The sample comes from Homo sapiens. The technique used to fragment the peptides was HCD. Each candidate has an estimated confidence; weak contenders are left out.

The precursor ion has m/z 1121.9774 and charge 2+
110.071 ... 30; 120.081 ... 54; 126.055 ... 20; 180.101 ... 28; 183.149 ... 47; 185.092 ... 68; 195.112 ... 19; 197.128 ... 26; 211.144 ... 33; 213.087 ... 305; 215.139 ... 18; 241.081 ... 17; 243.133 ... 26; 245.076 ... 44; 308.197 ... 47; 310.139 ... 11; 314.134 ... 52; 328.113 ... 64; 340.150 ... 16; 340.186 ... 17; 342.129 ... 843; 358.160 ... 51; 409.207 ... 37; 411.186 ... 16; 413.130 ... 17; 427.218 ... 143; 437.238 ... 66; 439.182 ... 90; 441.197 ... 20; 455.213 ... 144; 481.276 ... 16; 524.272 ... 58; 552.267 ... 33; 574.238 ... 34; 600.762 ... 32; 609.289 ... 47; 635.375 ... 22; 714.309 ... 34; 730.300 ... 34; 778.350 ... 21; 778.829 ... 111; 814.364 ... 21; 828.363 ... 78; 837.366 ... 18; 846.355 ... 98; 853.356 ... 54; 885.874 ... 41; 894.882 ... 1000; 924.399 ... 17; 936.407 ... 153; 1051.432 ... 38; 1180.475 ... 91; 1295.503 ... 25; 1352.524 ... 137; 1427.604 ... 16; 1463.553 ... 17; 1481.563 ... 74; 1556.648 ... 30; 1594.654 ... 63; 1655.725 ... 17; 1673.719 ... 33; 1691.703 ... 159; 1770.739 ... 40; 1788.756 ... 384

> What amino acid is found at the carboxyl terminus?
Aspartate [D].

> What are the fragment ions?
y8	936.41
y9	1051.43
y10	1180.48
y11	1295.50
y12	1352.52
y13	1481.56
y14	1594.65
y15	1691.70
y15(2+)	846.36
y16	1788.76
y16(2+)	894.88
b2	213.09
b3	342.13
b4	455.21
b5	552.27
y13-H2O	1463.55
y16-H2O	1770.74
y16-H2O(2+)	885.87
a2	185.09
a3	314.13
a4	427.22
a5	524.27
internal IP-CO	183.15
internal PP	195.11
internal IP	211.14
internal EI-CO	215.14
internal EI	243.13
internal DE	245.08
internal IPP	308.20
internal DEI-H2O	340.15
internal EIP	340.19
internal DEI	358.16
internal EIPP	437.24
internal PPLEGD	609.29

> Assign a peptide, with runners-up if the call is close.
PDEIPPLEGDEDASRMEEVD
Reliability: 90%